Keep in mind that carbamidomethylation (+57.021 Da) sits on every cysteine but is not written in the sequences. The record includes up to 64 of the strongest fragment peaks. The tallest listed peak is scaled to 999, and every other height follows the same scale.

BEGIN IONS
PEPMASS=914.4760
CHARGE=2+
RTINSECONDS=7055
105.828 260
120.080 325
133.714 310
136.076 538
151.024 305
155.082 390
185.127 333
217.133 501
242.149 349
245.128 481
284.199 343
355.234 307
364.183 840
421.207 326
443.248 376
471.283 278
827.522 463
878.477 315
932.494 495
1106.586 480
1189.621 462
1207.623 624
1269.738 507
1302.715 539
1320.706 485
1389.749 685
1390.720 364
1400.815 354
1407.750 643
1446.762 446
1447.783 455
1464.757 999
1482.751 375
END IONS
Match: ALVAIGTHDLDTLSGPFT
Confidence: 99%
Modifications: none
Chemical formula: C82H130N20O27
Share of listed intensity explained: 69%
Backbone bonds with an ion: 9 of 17
Protein: Phenylalanine--tRNA ligase beta subunit (FARSB, Q9NSD9)
Protein's organism: Homo sapiens
Neutral mass: 1826.937 Da
Peptide ends: one end was not made by the enzyme
Order not shown by the fragments: A1-L2, I5-D9, L10-D11, P16-T18
Peak labels: 1464.757 -> b15 | 364.183 -> y3 | 1389.749 -> b14-H2O | 1407.750 -> b14 | 1207.623 -> b12 | 1302.715 -> b13-H2O | 217.133 -> internal PF-CO | 1320.706 -> b13 | 245.128 -> internal PF | 1106.586 -> b11 | 1189.621 -> b12-H2O | 1446.762 -> b15-H2O | 155.082 -> internal GP | 443.248 -> internal LDTL | 242.149 -> internal AIG | 284.199 -> b3 | 185.127 -> b2 | 421.207 -> y4 | 120.080 -> imm. F | 878.477 -> b9 | 355.234 -> b4

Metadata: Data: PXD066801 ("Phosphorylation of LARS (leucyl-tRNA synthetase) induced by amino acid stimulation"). Derived from Homo sapiens. Experimental condition: strain: HEK293T; material: cells; genotype: overexpression of FLAG-tagged LARS; extract: anti-FLAG affinity purification, in-gel digest of LARS band. Digest: trypsin. Recorded on Orbitrap Eclipse.